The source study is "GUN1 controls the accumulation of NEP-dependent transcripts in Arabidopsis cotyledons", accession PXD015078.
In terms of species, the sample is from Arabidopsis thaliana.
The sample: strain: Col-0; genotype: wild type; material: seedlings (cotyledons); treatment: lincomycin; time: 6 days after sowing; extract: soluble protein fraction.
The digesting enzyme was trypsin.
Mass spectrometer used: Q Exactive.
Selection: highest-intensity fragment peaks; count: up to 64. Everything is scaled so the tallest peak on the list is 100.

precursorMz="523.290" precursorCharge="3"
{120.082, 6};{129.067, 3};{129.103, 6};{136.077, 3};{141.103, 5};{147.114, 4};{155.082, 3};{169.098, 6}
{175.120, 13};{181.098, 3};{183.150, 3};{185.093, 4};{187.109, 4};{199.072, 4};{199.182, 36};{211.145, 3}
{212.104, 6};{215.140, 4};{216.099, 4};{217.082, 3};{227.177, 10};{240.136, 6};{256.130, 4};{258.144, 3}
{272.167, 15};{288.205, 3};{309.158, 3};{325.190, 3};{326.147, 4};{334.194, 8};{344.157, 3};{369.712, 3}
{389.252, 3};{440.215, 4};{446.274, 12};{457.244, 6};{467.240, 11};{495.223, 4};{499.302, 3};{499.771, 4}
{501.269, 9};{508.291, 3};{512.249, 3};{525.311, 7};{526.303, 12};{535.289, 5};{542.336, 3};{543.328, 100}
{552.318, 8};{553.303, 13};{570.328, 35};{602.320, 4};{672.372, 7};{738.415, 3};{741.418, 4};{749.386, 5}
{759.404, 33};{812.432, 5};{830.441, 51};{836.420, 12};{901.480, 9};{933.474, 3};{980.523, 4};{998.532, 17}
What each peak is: 175.12 is y1 | 288.21 is y2 | 389.25 is y3 | 446.27 is y4 | 543.33 is y5 | 272.17 is y5^2 | 672.37 is y6 | 759.40 is y7 | 830.44 is y8 | 901.48 is y9 | 998.53 is y10 | 499.77 is y10^2 | 227.18 is b2 | 570.33 is b6 | 738.42 is b8 | 526.30 is y5-NH3 | 812.43 is y8-H2O | 980.52 is y10-H2O | 552.32 is b6-H2O | 553.30 is b6-NH3 | 199.18 is a2 | 542.34 is a6 | 129.07 is internal GA | 141.10 is internal PA-CO | 155.08 is internal PG | 169.10 is internal PA | 199.07 is internal SE-H2O | 212.10 is internal NP | 215.14 is internal TI | 216.10 is internal TN | 217.08 is internal SE | 240.14 is internal PAA | 256.13 is internal PGT | 344.16 is internal GATN
Leading candidate: IIGATNPAASEPGTIR 0.99
Formula: C67H114N20O23 | Bond coverage: 11 of 15 | Measured neutral mass: 1566.848 Da